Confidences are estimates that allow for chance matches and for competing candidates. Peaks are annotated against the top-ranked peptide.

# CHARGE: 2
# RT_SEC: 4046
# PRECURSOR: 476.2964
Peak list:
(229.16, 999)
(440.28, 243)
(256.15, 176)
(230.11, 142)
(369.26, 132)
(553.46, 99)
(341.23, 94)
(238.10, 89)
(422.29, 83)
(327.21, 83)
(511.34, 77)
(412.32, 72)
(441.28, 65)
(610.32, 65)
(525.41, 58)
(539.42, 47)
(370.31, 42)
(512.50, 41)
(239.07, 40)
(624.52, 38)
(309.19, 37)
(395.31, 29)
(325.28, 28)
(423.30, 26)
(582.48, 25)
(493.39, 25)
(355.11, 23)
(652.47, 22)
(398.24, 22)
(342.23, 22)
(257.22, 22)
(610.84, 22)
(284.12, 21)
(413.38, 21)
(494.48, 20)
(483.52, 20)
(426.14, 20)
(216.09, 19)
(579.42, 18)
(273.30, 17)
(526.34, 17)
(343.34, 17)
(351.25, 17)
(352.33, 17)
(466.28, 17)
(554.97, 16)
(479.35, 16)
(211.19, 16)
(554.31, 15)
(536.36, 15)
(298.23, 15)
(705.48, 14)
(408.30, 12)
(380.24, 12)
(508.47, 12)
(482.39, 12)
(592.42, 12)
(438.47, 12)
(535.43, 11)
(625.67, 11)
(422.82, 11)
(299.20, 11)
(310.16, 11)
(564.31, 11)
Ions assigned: y2 +PL = 229.16; b3 +QVL = 341.23; b4 +V = 440.28; b5 +V = 539.42; y3-NH3 = 309.19; y4-H2O = 395.31; b4-H2O = 422.29; a4 = 412.32; a5 = 511.34; b4 iso1 = 441.28
Call: QVLVVSPPL
Estimated confidence: 0.90
Alternative assignments: none found
Modified residues: none | Elemental formula: C45H78N10O12 | Mass error: -1.9 ppm | Share of listed intensity explained: 50% | Backbone bonds with an ion: 4 of 8 | Peptide ends: one end was not made by the enzyme

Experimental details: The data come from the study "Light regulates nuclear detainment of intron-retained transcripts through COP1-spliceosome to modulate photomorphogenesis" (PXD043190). The sample material stems from Arabidopsis thaliana. Conditions of this sample: genotype: DCS4 overexpression (Flag tag); treatment: immunoprecipitation bait DCS4 (Flag tag). Proteins were proteolysed with trypsin. How were the spectra acquired? On Orbitrap Fusion, using HCD. Expect fragment mass errors of up to 0.5 m/z.